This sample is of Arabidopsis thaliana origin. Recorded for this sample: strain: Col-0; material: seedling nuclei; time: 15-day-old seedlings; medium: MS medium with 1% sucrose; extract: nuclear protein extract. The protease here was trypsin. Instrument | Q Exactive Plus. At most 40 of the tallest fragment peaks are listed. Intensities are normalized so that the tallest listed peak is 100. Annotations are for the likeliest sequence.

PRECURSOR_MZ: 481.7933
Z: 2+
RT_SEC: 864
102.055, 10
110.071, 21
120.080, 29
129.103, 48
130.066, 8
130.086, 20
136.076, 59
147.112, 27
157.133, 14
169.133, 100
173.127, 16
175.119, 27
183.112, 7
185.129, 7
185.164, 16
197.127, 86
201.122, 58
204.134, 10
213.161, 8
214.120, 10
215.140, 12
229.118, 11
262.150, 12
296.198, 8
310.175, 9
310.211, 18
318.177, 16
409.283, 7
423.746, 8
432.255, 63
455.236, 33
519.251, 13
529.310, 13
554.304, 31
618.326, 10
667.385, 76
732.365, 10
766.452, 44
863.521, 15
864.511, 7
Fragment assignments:
  147.112 y1 +K
  204.134 y2 +G
  318.177 y3 +N
  455.236 y4 +H
  554.304 y5 +V
  667.385 y6 +L
  766.452 y7 +V
  863.521 y8 +P
  432.255 y8++
  197.127 b2 +VP
  296.198 b3 +V
  409.283 b4 +L
  129.103 y1-H2O
  130.086 y1-NH3
  423.746 y8-NH3++
  169.133 a2
  185.164 int VL-CO
  213.161 int VL
  310.211 int PVL
  110.071 imm. H
Proposed sequence: VPVLVHNGK [very high]
Mods: none; Molecular formula: C44H75N13O11; Monoisotopic mass: 961.5709 Da; Precursor error: +1.2 ppm; Intensity explained: 66%; Cleavages seen: 8 of 8; Neutral mass: 961.572 Da; Residues whose order the peaks leave open: none